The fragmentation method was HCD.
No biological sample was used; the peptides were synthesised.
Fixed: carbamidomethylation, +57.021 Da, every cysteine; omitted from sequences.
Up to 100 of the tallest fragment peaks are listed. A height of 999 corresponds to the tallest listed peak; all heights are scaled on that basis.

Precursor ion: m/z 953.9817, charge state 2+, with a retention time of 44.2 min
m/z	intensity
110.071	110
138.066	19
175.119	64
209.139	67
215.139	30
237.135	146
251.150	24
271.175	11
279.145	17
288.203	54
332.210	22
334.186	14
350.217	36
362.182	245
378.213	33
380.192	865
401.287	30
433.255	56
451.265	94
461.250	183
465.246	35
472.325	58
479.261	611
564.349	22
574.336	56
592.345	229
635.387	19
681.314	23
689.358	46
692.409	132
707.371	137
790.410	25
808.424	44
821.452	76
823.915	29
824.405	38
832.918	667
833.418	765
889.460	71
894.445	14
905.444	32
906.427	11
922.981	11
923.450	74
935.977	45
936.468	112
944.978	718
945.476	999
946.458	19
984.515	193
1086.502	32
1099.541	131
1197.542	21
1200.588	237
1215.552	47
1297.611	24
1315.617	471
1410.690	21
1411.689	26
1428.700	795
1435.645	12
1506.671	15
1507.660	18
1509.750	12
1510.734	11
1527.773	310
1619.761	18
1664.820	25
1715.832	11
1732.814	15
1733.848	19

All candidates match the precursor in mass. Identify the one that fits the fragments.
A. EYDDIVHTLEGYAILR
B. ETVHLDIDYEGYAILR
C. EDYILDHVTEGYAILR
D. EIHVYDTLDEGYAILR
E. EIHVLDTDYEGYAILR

Candidate E: EIHVLDTDYEGYAILR. Matched b and y ions by option: 14 for A, 18 for B, 14 for C, 21 for D and 27 for E.

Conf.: confident, 99%
Ions assigned: 945.476: precursor-17(2+) | 380.192: b3 | 1428.700: y12 | 833.418: y14(2+) isotope | 944.978: precursor-18(2+) | 832.918: y14(2+) | 479.261: b4 | 1315.617: y11 | 1527.773: y13 | 362.182: b3-18 | 1200.588: y10 | 592.345: b5 | 984.515: y8 | 461.250: b4-18 | 237.135: internal HV | 707.371: b6 | 692.409: y6 | 1099.541: y9 | 110.071: imm. H | 451.265: a4 | 821.452: y7 | 923.450: b8 | 889.460: y15(2+) | 209.139: internal HV-28 | 175.119: y1 | 472.325: y4 | 574.336: b5-18 | 288.203: y2 | 1215.552: b10 | 689.358: b6-18 | 808.424: b7 | 824.405: y14-17(2+) | 350.217: internal IHV | 465.246: internal HVLD | 905.444: b8-18 | 1086.502: b9 | 215.139: a2 | 401.287: y3 | 823.915: y14-18(2+) | 1411.689: y12-18 isotope | 790.410: b7-18 | 1664.820: y14 | 1297.611: y11-18 | 251.150: internal IH | 564.349: a5 | 1410.690: y12-18 | 1197.542: b10-18 | 635.387: y5 | 1619.761: b14 | 1506.671: b13 | 1509.750: y13-18 | 1435.645: b12 | 271.175: y2-17 | 1510.734: y13-17